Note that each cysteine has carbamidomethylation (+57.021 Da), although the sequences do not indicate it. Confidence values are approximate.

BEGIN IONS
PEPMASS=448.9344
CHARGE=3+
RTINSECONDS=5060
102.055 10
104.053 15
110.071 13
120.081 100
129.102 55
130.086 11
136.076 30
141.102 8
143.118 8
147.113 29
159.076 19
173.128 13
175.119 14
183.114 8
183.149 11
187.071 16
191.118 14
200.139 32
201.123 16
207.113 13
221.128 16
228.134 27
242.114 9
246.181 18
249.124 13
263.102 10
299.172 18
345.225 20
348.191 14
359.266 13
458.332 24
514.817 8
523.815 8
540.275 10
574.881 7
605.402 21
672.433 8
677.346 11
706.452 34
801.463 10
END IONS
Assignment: NLAPSGVTFVIVK - 0.99
PTMs: none; Precursor error: +0.1 ppm; Intensity explained: 67%; Protein's organism: Bacteroides intestinalis; Neutral mass: 1343.781 Da
Fragment ions:
- F immonium, 120.08
- y1-H2O, 129.10
- y1-NH3, 130.09
- y1, 147.11
- int VT-CO, 173.13
- int VT-H2O, 183.11
- a2, 200.14
- int VT, 201.12
- int TF-CO, 221.13
- b2, 228.13
- int PSG, 242.11
- y2, 246.18
- int TF, 249.12
- b3, 299.17
- int VTF, 348.19
- y3, 359.27
- y4, 458.33
- y10++, 523.82
- b6, 540.28
- y5, 605.40
- y6, 706.45

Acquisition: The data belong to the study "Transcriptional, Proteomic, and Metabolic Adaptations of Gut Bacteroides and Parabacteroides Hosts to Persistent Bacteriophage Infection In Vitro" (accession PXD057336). Digest: trypsin. The instrument was Orbitrap Exploris 480, and the fragmentation method was HCD.